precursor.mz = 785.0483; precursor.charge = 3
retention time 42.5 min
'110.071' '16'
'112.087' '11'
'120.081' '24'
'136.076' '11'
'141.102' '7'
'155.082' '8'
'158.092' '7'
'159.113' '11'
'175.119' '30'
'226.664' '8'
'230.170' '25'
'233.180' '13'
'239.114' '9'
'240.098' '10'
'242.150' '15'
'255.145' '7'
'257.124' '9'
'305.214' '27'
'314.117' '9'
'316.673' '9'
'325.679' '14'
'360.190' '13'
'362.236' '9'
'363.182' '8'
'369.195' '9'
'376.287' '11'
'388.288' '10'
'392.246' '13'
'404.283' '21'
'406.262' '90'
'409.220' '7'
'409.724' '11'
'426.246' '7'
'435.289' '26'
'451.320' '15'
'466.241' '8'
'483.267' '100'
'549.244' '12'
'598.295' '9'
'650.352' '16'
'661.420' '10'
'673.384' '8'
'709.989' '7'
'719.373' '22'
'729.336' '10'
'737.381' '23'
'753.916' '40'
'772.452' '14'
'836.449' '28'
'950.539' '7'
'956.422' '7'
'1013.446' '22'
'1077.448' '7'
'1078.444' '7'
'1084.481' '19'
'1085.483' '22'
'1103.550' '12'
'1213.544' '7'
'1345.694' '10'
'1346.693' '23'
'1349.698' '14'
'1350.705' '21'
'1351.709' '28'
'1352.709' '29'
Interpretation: [TMTpro]-TPM[Oxidation]SVLQQAGGSM[Oxidation]MDGPGPR (confidence 0.95)
Molecular formula: C90[13C]7H162N26[15N]2O33S3 | Explained intensity: 48% | Backbone bonds with an ion: 10 of 19 | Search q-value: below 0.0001 | Source protein: Serine/arginine repetitive matrix protein 2 (SRRM2, Q9UQ35) | Location: 2144-2163 | Protein's organism: Homo sapiens | Stretches of unproven order: P2-M3, L6-A9, G10-M13, P17-P19
Fragment annotation:
483.267,y5+
406.262,b1+
175.119,y1+
836.449,b5+
305.214,cleaved tag
737.381,b4+
1085.483,y12-CH4SO+ M+1
1013.446,y11-CH4SO+
719.373,b4-H2O+
1084.481,y12-CH4SO+
650.352,b3+
772.452,b5-CH4SO+
112.087,Imm-R-NH3
729.336,y7+
598.295,y6+
257.124,int(QAG)
673.384,b4-CH4SO+
466.241,y5-NH3+
426.246,y4+
255.145,y2-NH3+
1078.444,y11+ M+1
158.092,y1-NH3+
956.422,y10-CH4SO+
409.220,y4-NH3+
1077.448,y11+

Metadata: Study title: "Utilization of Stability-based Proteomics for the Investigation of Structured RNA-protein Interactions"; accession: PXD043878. The biological material was derived from Homo sapiens. Sample details: strain: LNCaP; material: nuclear lysate. Digestion enzyme: trypsin. The instrument was Orbitrap Exploris 480, and the fragmentation method was HCD.